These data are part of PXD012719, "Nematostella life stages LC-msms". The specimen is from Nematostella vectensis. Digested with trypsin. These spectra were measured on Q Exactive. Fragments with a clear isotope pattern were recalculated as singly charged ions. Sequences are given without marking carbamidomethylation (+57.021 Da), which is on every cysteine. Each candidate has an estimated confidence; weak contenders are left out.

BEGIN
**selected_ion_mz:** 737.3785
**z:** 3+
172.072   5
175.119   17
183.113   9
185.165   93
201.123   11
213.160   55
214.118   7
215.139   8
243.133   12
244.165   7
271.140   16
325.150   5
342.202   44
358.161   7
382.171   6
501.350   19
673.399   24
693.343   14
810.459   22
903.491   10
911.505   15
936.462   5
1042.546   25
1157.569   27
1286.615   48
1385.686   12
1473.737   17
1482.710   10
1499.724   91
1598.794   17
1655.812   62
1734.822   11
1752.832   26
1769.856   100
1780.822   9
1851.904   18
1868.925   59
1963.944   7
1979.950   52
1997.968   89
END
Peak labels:
- y1 +R, 175.119
- y4 +VVK, 501.350
- y6 +GD, 673.399
- y7 +H, 810.459
- y8 +T, 911.505
- y9 +M, 1042.546
- y10 +D, 1157.569
- y11 +E, 1286.615
- y12 +V, 1385.686
- y12^2+, 693.343
- y13 +N, 1499.724
- y14 +V, 1598.794
- y15 +G, 1655.812
- y16 +N, 1769.856
- y17 +V, 1868.925
- y18 +E, 1997.968
- b2 +VI, 213.160
- b3 +E, 342.202
- y13-17, 1482.710
- y16-17, 1752.832
- y17-17, 1851.904
- y18-18, 1979.950
- a2, 185.165
- internal-NG, 172.072
- internal-VN, 214.118
- internal-IE-28, 215.139
- internal-IE, 243.133
- internal-VNG, 271.140
Putative IDs:
* VIEVNGVNVEDMTHGDVVKR	confident, 99%
Modifications: none
Error: -1.1 ppm
Bonds covered: 15 of 19
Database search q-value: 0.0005
Protein match: PDZ domain-containing protein (NEMVEDRAFT_v1g29735, A7S1S4)
Position in protein: 43-62
Observed mass: 2209.114 Da